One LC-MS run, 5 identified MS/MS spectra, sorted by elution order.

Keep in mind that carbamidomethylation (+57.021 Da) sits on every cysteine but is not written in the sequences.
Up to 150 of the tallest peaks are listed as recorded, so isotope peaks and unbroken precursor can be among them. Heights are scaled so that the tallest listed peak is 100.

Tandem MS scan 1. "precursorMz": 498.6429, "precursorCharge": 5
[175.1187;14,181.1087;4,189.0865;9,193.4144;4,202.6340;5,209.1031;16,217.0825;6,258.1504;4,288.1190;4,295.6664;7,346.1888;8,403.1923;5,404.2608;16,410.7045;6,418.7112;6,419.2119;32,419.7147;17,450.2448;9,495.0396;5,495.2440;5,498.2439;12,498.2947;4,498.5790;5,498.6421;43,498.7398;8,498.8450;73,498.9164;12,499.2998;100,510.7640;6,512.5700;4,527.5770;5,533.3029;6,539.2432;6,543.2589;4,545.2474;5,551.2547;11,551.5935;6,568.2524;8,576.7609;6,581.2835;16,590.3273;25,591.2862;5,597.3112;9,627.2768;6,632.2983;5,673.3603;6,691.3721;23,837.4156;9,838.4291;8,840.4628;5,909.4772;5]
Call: HAAAVMHSESGGKTSEAFTGETKR - almost certain
Elemental formula: C103H165N33O37S | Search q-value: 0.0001
Annotation: y(1) at 175.1187, a(2) at 181.1087, int(TS) at 189.0865, y(3)^2 at 202.6340, b(2) at 209.1031, int(SE) at 217.0825, y(4)-18^2 at 258.1504, int(SEA) at 288.1190, y(5)^2 at 295.6664, y(6)^2 at 346.1888, b(8)^2 at 403.1923, y(3) at 404.2608, b(5) at 450.2448, parent-18^5 at 495.0396, parent-18^5 M+1 at 495.2440, parent^5 at 498.6421, parent^5 M+1 at 498.8450, b(16)^3 at 527.5770, y(4) at 533.3029, b(17)^3 at 551.2547, b(17)^3 M+1 at 551.5935, b(12)^2 at 568.2524, b(6) at 581.2835, y(5) at 590.3273, y(17)^3 at 591.2862, b(13)^2 at 632.2983, y(6)-18 at 673.3603, y(6) at 691.3721, y(8) at 909.4772

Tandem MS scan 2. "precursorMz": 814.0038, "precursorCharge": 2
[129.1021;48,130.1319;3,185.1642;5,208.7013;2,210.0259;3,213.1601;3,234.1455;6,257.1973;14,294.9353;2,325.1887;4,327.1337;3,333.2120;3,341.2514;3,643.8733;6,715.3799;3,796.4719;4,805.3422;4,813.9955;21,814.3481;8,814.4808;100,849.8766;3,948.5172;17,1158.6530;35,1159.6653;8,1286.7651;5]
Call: LVKKPLPQVQYVSK - highly likely
Elemental formula: C77H131N19O19 | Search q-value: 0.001
Annotation: y(1)-18 at 129.1021, a(2) at 185.1642, b(2) at 213.1601, y(2) at 234.1455, int(KK) at 257.1973, int(PQV) at 325.1887, y(3) at 333.2120, b(3) at 341.2514, y(11)^2 at 643.8733, int(PQVQYV) at 715.3799, y(8) at 948.5172, y(10) at 1158.6530, y(10) M+1 at 1159.6653, y(11) at 1286.7651

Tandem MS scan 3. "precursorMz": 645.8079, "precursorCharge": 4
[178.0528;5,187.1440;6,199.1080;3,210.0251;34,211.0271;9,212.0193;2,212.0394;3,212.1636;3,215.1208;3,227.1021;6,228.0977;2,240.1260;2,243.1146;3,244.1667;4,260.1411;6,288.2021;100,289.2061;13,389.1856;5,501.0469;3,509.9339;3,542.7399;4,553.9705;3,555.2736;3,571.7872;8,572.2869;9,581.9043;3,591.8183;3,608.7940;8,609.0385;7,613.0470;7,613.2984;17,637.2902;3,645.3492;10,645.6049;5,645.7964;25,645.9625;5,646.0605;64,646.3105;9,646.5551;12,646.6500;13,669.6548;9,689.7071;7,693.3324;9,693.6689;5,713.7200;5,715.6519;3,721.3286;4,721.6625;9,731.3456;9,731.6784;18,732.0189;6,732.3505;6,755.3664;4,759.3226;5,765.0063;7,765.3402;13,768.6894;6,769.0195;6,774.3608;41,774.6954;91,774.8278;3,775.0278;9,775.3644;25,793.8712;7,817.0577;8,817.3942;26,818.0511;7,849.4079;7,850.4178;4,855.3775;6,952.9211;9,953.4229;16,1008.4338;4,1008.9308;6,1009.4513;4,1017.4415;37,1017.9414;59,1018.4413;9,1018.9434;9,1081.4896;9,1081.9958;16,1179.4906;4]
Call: MKENATRYPMSEHRPGEYDIR - highly likely
Elemental formula: C109H170N34O35S2 | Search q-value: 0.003
Annotation: b(2)-17 at 243.1146, b(2) at 260.1411, y(2) at 288.2021, y(2) M+1 at 289.2061, b(3) at 389.1856, y(9)^2 at 571.7872, y(9)^2 M+1 at 572.2869, y(20)^4 at 613.0470, y(20)^4 M+1 at 613.2984, y(16)^3 at 669.6548, y(17)^3 at 693.3324, y(17)^3 M+1 at 693.6689, y(18)^3 at 731.3456, y(18)^3 M+1 at 731.6784, y(18)^3 M+2 at 732.0189, y(18)^3 M+3 at 732.3505, b(19)^3 at 765.0063, b(19)^3 M+1 at 765.3402, y(19)^3 at 774.3608, y(19)^3 M+1 at 774.6954, y(19)^3 M+2 at 775.0278, y(19)^3 M+3 at 775.3644, y(13)^2 at 793.8712, y(20)^3 at 817.0577, y(7) at 849.4079, y(7) M+1 at 850.4178

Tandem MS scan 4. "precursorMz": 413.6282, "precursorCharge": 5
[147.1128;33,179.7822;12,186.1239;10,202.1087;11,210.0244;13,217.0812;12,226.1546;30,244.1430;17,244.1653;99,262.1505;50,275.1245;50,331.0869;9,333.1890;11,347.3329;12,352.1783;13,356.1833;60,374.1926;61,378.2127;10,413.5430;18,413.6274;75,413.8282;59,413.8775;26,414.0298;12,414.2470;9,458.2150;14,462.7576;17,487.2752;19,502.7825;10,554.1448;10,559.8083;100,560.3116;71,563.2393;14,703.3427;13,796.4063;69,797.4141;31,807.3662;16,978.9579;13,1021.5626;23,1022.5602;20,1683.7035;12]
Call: HHVLTDPPKPIQWRDPK - highly likely
Elemental formula: C95H146N28O24 | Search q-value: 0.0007
Annotation: y(1) at 147.1128, int(TD) at 217.0812, y(2)-18 at 226.1546, b(4)^2 at 244.1430, y(2) at 244.1653, b(2) at 275.1245, b(6)^2 at 352.1783, b(3)-18 at 356.1833, b(3) at 374.1926, parent^5 at 413.6274, parent^5 M+1 at 413.8282, parent^5 M+2 at 414.0298, int(WRD) at 458.2150, y(7)-18^2 at 462.7576, b(4) at 487.2752, b(6) at 703.3427, int(PIQWRD) at 796.4063, int(PIQWRD) M+1 at 797.4141, y(8)-18 at 1021.5626, y(8)-18 M+1 at 1022.5602

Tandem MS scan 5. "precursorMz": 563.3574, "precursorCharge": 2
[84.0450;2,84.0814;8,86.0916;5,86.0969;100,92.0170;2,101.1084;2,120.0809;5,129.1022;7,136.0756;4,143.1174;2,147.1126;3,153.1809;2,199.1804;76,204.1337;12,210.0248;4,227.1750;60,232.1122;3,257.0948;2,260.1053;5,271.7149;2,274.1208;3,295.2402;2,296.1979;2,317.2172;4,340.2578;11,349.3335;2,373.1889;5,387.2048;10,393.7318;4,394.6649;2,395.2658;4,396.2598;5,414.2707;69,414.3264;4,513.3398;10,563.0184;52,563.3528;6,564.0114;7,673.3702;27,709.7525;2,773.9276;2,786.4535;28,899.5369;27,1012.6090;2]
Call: LLLLCVPLGK - almost certain
Elemental formula: C53H96N12O12S | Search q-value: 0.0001 | Protein: Uncharacterized protein (ECC02_009156, A0A7J6XUY3)
Annotation: K-17 immonium at 84.0814, L/I immonium at 86.0969, K immonium at 101.1084, y(1)-18 at 129.1022, y(1) at 147.1126, a(2) at 199.1804, y(2) at 204.1337, b(2) at 227.1750, int(CV-28) at 232.1122, int(CV) at 260.1053, int(LC) at 274.1208, y(3) at 317.2172, b(3) at 340.2578, int(LCV) at 373.1889, int(LLC) at 387.2048, y(7)^2 at 393.7318, y(4)-18 at 396.2598, y(4) at 414.2707, y(5) at 513.3398, parent^2 at 563.3528, y(6) at 673.3702, y(7) at 786.4535, y(8) at 899.5369

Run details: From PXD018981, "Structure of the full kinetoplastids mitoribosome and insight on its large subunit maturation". Organisms in this study: Leishmania tarentolae and Trypanosoma cruzi cruzi. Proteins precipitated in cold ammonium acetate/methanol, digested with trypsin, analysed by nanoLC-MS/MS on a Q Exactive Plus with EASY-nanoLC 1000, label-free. The sample was digested using trypsin.